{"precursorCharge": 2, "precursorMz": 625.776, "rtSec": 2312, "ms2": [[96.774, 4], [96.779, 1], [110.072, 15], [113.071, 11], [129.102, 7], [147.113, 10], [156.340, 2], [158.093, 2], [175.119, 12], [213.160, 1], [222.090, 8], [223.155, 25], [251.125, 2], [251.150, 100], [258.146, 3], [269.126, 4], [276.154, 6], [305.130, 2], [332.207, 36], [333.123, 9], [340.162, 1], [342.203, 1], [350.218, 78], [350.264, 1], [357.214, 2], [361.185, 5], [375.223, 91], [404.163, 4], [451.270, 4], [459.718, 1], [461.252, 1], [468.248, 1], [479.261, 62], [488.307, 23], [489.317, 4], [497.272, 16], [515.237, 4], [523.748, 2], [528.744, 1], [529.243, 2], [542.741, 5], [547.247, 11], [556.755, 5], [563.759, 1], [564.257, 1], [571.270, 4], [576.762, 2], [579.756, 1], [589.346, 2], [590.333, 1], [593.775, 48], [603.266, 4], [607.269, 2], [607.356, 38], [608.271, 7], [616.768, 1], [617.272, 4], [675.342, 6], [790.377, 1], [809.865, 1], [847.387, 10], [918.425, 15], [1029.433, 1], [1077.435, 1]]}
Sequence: (cam)-M(ox)QAGDKGEADR
Conf.: about even
Neutral mass: 1249.537 Da
Labelled peaks:
175.119  y1
361.185  y3
547.247  y5
675.342  y6
790.377  y7
847.387  y8
918.425  y9
459.718  y9^2
523.748  y10^2
333.123  b2
404.163  b3
158.093  y1-NH3
529.243  y5-H2O
515.237  y10-NH3^2
269.126  b2-CH4SO
340.162  b3-CH4SO
305.130  a2
593.775  parent-CH4SO^2
616.768  parent-H2O^2

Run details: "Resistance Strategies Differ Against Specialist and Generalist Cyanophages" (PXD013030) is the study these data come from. Cleaved with trypsin. Acquisition: HCD on Q Exactive.